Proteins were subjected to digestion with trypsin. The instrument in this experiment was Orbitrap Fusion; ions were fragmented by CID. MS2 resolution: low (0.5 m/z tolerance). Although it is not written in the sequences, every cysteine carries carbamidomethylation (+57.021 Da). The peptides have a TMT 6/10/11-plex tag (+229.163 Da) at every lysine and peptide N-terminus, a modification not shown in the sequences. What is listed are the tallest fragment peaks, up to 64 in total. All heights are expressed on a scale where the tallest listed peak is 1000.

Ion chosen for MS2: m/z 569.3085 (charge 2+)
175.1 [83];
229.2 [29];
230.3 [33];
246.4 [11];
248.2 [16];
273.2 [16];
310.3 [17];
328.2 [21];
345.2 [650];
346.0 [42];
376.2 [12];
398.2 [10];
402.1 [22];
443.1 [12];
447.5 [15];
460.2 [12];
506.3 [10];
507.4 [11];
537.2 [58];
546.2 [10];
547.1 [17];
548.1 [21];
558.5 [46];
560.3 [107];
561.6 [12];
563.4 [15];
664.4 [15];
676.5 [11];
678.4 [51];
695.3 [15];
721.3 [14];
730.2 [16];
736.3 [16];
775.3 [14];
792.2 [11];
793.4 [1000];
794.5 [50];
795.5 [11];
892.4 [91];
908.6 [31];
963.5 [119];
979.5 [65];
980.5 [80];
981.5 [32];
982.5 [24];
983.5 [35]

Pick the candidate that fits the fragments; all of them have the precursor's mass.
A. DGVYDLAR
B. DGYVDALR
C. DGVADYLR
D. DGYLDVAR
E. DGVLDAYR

Answer: D

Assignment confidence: confident, 99%
Annotation: {"y(7)": 793.4, "y(3) or b(1)": 345.2, "b(7)": 963.5, "precursor-H2O++": 560.3, "b(6)": 892.4, "y(1)": 175.1, "a(3)": 537.2, "b(4)": 678.4, "y(7) isotope": 794.5, "y(2)-NH3": 229.2, "b(2)": 402.1, "y(3)-NH3": 328.2}